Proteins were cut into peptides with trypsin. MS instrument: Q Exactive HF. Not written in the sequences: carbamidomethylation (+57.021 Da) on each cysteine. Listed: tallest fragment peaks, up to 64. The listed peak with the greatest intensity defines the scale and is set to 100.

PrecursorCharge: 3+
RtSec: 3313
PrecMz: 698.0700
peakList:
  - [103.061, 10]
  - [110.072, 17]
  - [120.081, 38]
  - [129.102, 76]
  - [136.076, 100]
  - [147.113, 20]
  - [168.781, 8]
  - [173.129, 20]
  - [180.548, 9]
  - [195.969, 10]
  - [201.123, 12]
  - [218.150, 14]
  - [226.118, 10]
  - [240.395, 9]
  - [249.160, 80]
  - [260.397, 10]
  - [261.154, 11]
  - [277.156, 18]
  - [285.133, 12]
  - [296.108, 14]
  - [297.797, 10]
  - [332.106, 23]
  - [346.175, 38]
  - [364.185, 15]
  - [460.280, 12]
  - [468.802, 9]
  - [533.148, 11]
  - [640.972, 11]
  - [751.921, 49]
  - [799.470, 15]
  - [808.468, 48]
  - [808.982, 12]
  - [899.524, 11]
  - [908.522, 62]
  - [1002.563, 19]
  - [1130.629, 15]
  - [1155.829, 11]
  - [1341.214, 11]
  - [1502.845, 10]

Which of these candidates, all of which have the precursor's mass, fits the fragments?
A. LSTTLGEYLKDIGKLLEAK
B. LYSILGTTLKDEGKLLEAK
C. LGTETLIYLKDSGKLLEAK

Chosen: B (LYSILGTTLKDEGKLLEAK).

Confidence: 99%
Peak annotations: 147.11 [y1 +K] | 218.15 [y2 +A] | 460.28 [y4 +LE] | 1002.56 [y9] | 1130.63 [y10 +K] | 1502.85 [y14] | 751.92 [y14++] | 808.47 [y15++ +L] | 908.52 [y17++ +SI] | 277.16 [b2 +LY] | 364.19 [b3 +S] | 129.10 [y1-H2O] | 201.12 [y2-NH3] | 799.47 [y15-H2O++] | 899.52 [y17-H2O++] | 346.18 [b3-H2O] | 249.16 [a2] | 136.08 [imm(Y)]